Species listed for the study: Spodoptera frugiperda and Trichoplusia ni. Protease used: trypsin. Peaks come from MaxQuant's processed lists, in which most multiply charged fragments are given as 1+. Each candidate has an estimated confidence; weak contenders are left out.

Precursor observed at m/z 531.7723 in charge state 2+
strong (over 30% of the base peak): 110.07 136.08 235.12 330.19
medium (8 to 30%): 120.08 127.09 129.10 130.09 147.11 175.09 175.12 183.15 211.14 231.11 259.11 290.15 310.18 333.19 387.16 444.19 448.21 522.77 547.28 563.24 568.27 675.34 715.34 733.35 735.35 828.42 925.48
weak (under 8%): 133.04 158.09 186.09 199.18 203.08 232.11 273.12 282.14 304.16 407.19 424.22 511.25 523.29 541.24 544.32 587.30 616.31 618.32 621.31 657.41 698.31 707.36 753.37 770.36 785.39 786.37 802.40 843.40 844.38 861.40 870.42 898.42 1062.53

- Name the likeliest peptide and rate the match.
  {"HPLFGSNYK": "firm"}

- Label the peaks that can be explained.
  * 110.07 = imm. H
* 120.08 = imm. F
* 129.10 = y(1)-H2O
* 130.09 = y(1)-NH3
* 136.08 = imm. Y
* 147.11 = y(1)
* 183.15 = int PL-CO
* 211.14 = int PL
* 235.12 = b(2)
* 259.11 = int GSN
* 310.18 = y(2)
* 330.19 = b(3)-H2O
* 407.19 = y(3)-NH3
* 424.22 = y(3)
* 511.25 = y(4)
* 522.77 = prec-H2O²⁺
* 568.27 = y(5)
* 616.31 = int PLFGSN
* 621.31 = b(6)-H2O
* 698.31 = y(6)-NH3
* 715.34 = y(6)
* 735.35 = b(7)-H2O
* 753.37 = b(7)
* 828.42 = y(7)
* 898.42 = b(8)-H2O
* 925.48 = y(8)
* 1062.53 = prec